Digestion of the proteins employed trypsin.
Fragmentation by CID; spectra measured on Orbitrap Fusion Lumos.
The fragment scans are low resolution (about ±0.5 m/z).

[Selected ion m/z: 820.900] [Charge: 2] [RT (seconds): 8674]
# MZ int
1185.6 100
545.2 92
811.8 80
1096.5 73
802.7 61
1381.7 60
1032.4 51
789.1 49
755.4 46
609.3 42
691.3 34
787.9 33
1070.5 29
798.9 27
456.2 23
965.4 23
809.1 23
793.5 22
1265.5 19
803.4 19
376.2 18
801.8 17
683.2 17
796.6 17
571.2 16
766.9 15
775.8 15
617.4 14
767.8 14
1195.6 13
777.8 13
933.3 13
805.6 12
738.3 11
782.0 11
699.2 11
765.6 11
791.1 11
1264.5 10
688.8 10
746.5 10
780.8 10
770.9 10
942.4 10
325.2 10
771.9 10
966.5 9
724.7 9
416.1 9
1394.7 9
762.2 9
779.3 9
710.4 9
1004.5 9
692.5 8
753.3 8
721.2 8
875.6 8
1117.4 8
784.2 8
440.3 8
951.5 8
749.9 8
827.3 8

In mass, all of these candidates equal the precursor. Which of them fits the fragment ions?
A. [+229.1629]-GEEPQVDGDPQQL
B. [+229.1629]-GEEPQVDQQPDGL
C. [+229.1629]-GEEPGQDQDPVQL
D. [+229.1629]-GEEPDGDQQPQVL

[+229.1629]-GEEPGQDQDPVQL, option C.

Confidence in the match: confident, 99%
Ion assignments:
  416.1 b2
  456.2 y4
  545.2 b3
  571.2 y5
  699.2 b5 or y6
  811.8 precursor-H2O^2
  827.3 b6
  942.4 y8 or b7
  1070.5 b8
  1096.5 y10
  1185.6 b9
  1264.5 b10-H2O
  1265.5 b10-NH3
  1381.7 b11